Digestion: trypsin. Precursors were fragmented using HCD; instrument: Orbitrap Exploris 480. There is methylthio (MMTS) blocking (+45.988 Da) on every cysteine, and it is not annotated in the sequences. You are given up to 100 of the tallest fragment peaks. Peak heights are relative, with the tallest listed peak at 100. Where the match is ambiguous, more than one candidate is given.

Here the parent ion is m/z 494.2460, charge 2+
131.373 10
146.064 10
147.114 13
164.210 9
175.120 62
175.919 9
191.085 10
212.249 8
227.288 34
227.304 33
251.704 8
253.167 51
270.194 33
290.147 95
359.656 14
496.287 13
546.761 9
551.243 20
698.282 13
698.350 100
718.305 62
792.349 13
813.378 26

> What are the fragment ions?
{"y1 +R": 175.120, "y2 +D": 290.147, "y6": 718.305, "y6^2+": 359.656, "b2 +LR": 270.194, "b4 +PE": 496.287, "b6 +SD": 698.350, "b7 +D": 813.378, "b2-NH3": 253.167}

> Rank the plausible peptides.
LRPESDDR [confident]